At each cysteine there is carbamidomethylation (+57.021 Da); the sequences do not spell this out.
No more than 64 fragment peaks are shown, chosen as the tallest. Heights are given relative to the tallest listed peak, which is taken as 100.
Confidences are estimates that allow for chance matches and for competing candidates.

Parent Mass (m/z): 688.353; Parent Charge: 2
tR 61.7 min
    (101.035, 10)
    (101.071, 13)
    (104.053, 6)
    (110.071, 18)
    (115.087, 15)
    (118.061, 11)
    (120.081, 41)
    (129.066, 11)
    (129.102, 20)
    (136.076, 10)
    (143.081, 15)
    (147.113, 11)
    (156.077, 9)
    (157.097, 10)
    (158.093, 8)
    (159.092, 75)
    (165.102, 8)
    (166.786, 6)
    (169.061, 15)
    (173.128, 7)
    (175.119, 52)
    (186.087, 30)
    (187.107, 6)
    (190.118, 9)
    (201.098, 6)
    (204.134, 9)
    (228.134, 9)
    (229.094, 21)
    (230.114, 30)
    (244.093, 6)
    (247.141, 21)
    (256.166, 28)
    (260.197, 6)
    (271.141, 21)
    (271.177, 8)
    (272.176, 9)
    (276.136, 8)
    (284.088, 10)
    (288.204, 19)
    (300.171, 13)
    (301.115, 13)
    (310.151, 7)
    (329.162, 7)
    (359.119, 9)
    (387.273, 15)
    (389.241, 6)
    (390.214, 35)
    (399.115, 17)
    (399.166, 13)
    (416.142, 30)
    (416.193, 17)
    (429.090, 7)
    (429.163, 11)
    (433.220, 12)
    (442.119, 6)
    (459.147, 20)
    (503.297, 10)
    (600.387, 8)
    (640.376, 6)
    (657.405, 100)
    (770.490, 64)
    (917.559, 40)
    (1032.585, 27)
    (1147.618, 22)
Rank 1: [Carbamyl]-GQDDFLGNVVLR (99%)
Calculated mass: 1374.6892 Da
Precursor neutral mass: 1374.691 Da
Marked peaks: b(1)+ at 101.035; imm Q at 101.071; imm F at 120.081; y(1)-NH3+ at 158.093; y(1)+ at 175.119; a(2)+ at 201.098; b(2)+ at 229.094; internal-QD at 244.093; internal-GNV at 271.141; y(2)-NH3+ at 271.177; y(2)+ at 288.204; internal-QDD at 359.119; y(3)+ at 387.273; b(4)-NH3+ at 442.119; b(4)+ at 459.147; y(5)+ at 600.387; y(6)-NH3+ at 640.376; y(6)+ at 657.405; y(7)+ at 770.490; y(8)+ at 917.559; y(9)+ at 1032.585; y(10)+ at 1147.618

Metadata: The sample was taken from Homo sapiens. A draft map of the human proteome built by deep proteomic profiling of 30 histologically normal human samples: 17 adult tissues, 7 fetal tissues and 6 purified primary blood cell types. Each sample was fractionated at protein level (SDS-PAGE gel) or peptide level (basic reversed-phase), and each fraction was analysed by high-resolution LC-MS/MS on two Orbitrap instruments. The sample: clinical group: histologically normal; time: adult; material: CD4+ T cells; extract: basic reversed-phase peptide fractionation; method: basic reversed-phase fractionation, LTQ Orbitrap Velos; fraction: 12. Digestion protease: trypsin. Note that fragmentation was by HCD.